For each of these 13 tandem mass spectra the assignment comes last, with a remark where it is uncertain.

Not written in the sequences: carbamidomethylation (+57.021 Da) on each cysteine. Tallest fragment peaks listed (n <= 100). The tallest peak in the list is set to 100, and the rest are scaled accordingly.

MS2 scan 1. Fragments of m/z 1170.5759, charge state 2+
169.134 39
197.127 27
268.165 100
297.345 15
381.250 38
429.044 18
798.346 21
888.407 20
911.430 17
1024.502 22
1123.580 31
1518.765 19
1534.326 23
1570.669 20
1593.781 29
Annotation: y7 = 798.35, y8 = 911.43, y9 = 1024.50, y10 = 1123.58
Possible peptides:
* GFPVSEGDEISVVILGNSMDFK	tentative, 60%
* none of these	tentative, 40%

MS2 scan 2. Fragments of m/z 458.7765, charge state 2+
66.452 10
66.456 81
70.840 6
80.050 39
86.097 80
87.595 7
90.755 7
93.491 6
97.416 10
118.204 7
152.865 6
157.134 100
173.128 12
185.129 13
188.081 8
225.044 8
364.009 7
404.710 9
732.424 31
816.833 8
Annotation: y7 = 732.42, b2 = 185.13, a2 = 157.13, immonium L/I = 86.10
Possible peptides:
* AITVQSVAK	tentative, 60%
* none of these	tentative, 40%

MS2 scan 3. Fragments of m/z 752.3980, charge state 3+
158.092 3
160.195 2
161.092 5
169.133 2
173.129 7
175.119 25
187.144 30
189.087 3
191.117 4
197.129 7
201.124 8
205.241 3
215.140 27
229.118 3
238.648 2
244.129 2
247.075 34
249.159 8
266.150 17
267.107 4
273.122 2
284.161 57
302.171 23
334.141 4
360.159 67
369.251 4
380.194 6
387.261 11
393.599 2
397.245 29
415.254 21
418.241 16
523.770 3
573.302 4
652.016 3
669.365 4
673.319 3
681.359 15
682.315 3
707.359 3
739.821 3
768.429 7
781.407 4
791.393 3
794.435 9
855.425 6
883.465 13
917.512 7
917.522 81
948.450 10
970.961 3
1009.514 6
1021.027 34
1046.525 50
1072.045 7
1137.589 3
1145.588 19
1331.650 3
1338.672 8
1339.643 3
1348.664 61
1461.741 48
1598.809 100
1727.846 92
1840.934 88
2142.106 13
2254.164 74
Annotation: y1 = 175.12, y4 = 418.24, y8 = 917.51, y12 = 1348.66, y13 = 1461.74, y14 = 1598.81, y15 = 1727.85, y16 = 1840.93, y18++ = 1021.03, y19 = 2142.11, b2 = 215.14, b3 = 302.17, b4 = 415.25, b7 = 794.44, b12 = 1338.67, y1-NH3 = 158.09, y12-NH3 = 1331.65, y14-NH3++ = 791.39, y15-H2O++ = 855.43, b2-H2O = 197.13, b3-H2O = 284.16, b4-H2O = 397.25, a2 = 187.14, a4 = 387.26, int(TS-CO) = 161.09, int(SI-CO) = 173.13, int(TS) = 189.09, int(SI) = 201.12, int(GSV) = 244.13, int(EH) = 267.11, int(IEH) = 380.19
Possible peptides:
* ITSIIEHLGVCDTRLEGSVR	firm, 99%
Mass error: -0.8 ppm

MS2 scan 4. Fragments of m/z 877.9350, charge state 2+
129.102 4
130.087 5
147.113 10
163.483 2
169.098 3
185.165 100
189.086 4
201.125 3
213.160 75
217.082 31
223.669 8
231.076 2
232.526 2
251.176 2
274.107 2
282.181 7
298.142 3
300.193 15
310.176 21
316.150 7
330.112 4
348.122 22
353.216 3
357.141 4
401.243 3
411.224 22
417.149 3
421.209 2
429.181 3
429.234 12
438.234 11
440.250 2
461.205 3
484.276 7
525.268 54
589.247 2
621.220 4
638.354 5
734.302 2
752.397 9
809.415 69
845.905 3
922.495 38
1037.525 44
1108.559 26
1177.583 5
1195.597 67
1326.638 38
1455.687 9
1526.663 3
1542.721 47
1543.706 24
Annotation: y1 = 147.11, y2 = 310.18, y3 = 438.23, y4 = 525.27, y5 = 638.35, y6 = 752.40, y7 = 809.42, y8 = 922.50, y9 = 1037.53, y10 = 1108.56, y11 = 1195.60, y12 = 1326.64, y13 = 1455.69, y14 = 1542.72, b2 = 213.16, b3 = 300.19, b4 = 429.23, y1-H2O = 129.10, y1-NH3 = 130.09, y3-NH3 = 421.21, y11-H2O = 1177.58, b3-H2O = 282.18, b4-H2O = 411.22, a2 = 185.17, a4 = 401.24, int(SE-CO) = 189.09, int(IS) = 201.13, int(SE) = 217.08, int(VSE-H2O) = 298.14, int(VSE) = 316.15, int(SEM-H2O) = 330.11, int(SEM) = 348.12
Possible peptides:
* IVSEMSADLGNISQYK	firm, 99%
Mass error: -0.1 ppm

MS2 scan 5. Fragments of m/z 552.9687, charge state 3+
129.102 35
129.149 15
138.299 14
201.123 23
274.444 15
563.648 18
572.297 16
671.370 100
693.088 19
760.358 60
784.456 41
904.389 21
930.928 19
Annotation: y7 = 760.36, b6 = 572.30, b7 = 671.37, b8 = 784.46, y1-H2O = 129.10, int(VT) = 201.12
Possible peptides:
* KGEGVTVLLENNAGQK	good, 90%
Mass error: +0.0 ppm

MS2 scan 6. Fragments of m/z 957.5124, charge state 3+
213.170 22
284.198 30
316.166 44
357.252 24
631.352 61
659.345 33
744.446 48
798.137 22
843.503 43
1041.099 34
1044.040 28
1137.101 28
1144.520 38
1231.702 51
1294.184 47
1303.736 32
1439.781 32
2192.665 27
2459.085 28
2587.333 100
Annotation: y6 = 631.35, y7 = 744.45, y8 = 843.50, y12 = 1231.70, y14 = 1439.78, y25 = 2587.33, y25++ = 1294.18, b3 = 284.20, int(PAF) = 316.17
Possible peptides:
* GLLPAFSVATQSMQHATSSIVINLTGAR	tentative, 60%
* none of these	tentative, 40%

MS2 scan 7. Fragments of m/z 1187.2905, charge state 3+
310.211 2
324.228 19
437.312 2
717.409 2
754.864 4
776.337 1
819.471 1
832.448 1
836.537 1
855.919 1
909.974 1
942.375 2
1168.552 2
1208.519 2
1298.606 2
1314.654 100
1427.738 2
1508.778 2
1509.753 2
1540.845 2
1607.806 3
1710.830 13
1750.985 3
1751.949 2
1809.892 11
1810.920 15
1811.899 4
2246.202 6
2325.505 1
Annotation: y6 = 717.41, y7 = 832.45, y12 = 1314.65, y13 = 1427.74, y14 = 1540.85, y16 = 1750.99, b14 = 1508.78, b16 = 1710.83, b16++ = 855.92, b17 = 1809.89, b21 = 2246.20, int(PVI) = 310.21, int(PIL) = 324.23, int(PILI) = 437.31
Possible peptides:
* TTPVISTAAAFRYESDVPILIPGVNDDQTDLLK	good, 90%
Mass error: +1.1 ppm

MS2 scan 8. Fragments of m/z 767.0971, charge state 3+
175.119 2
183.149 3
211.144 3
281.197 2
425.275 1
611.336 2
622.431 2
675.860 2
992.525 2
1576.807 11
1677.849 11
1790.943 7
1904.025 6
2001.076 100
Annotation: y1 = 175.12, y11++ = 611.34, y12++ = 675.86, y14 = 1576.81, y15 = 1677.85, y16 = 1790.94, y17 = 1904.03, y18 = 2001.08, b6 = 622.43, y18-NH3++ = 992.53, b3-H2O = 281.20, int(PL-CO) = 183.15, int(PL) = 211.14, int(PLLT) = 425.28
Possible peptides:
* GLKPLLTPEERAQYAITAATR	good, 90%
Mass error: -0.0 ppm

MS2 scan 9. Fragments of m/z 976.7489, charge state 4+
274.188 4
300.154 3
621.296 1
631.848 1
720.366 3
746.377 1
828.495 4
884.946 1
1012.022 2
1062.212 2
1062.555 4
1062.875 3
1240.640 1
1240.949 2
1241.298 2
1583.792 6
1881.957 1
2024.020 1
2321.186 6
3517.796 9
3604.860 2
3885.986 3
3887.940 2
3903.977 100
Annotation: y2 = 274.19, y7 = 828.50, y10++ = 631.85, y13++ = 746.38, y18++ = 1012.02, y21 = 2321.19, y29+++ = 1062.21, y32 = 3517.80, y33 = 3604.86, y34+++ = 1240.64, b3 = 300.15, b6 = 621.30, b7 = 720.37, b15 = 1583.79, b17++ = 884.95, b18 = 1881.96, prec = 3903.98, y29+++ iso1 = 1062.56
Possible peptides:
* ALDSPHVGHVVREADNAIVVFGEGGDRYDIPKSEVR	good, 90%
Mass error: +0.0 ppm

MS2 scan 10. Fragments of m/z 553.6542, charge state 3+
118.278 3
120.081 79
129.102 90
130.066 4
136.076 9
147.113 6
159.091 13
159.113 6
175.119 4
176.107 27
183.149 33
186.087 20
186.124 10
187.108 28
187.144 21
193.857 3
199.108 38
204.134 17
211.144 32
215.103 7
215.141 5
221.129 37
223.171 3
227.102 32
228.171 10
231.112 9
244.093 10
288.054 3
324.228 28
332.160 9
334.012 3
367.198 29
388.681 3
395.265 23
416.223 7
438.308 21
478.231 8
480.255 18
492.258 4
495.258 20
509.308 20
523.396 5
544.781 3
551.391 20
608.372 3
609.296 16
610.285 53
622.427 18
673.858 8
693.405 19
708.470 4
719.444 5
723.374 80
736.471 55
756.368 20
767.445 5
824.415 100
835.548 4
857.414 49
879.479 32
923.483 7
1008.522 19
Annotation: y1 = 147.11, y2 = 204.13, y3 = 367.20, y4 = 495.26, y5 = 610.29, y6 = 723.37, y7 = 824.42, y8 = 923.48, b2 = 228.17, b4 = 438.31, b5 = 551.39, b6 = 622.43, b7 = 736.47, b8 = 835.55, y1-H2O = 129.10, y2-H2O = 186.12, y2-NH3 = 187.11, y4-NH3 = 478.23, b2-NH3 = 211.14, b7-NH3 = 719.44, a5 = 523.40, int(AN) = 186.09, int(TL-CO) = 187.14, int(TL) = 215.14, int(DQ) = 244.09, int(PII) = 324.23, int(PIIA) = 395.27, int(PIIAN) = 509.31, immonium Y = 136.08
Possible peptides:
* KVPIIANVTLDQYGK	firm, 99%
Mass error: +0.3 ppm

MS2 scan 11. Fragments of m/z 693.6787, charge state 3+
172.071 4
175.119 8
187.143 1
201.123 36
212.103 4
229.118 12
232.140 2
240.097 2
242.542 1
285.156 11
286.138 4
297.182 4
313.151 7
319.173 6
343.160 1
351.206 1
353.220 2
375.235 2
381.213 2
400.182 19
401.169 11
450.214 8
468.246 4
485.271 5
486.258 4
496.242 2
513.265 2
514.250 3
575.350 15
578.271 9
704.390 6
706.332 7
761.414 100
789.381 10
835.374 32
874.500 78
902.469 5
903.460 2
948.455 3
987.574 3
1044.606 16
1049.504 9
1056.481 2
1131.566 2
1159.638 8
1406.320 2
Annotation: y1 = 175.12, y2 = 232.14, y3 = 319.17, y4 = 450.21, y5 = 578.27, y6 = 706.33, y7 = 835.37, y8 = 948.46, y9 = 1049.50, b7 = 789.38, b8 = 902.47, b10 = 1131.57
Possible peptides:
* AKDTEMLIQTIEQQMSGR	firm, 99%
Mass error: +0.3 ppm

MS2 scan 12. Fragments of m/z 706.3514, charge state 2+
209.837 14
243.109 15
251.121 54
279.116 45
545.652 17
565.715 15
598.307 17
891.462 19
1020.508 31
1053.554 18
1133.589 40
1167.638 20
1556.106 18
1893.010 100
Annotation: y7 = 891.46, y8 = 1020.51, y9 = 1133.59, b2 = 279.12, a2 = 251.12
Possible peptides:
* MFLEEENKMLK	good, 90%
Mass error: -0.3 ppm

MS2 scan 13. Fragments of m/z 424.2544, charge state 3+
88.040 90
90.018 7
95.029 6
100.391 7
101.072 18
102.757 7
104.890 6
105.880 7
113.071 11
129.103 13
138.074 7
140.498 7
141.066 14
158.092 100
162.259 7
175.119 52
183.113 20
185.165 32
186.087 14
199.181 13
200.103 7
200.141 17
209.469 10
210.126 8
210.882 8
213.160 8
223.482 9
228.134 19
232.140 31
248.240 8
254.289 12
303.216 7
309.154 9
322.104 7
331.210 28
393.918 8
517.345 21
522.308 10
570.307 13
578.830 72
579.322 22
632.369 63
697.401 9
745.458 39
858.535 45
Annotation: y1 = 175.12, y2 = 303.22, y4 = 517.35, y5 = 632.37, y6 = 745.46, y7 = 858.54, b2 = 186.09, y3-NH3++ = 200.14, a2 = 158.09, immonium D = 88.04, immonium Q = 101.07
Possible peptides:
* NAQVIIDTLKR	firm, 99%
Mass error: +0.7 ppm

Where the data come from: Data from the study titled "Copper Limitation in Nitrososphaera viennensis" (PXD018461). The sample was obtained from Nitrososphaera viennensis EN76. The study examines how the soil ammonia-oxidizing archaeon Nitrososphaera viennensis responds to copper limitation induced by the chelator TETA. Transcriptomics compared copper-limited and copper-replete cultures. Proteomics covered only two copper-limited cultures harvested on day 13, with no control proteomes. Protein cleavage by trypsin. Spectra were acquired on Q Exactive Plus. Peaks come from MaxQuant's processed lists, in which most multiply charged fragments are given as 1+.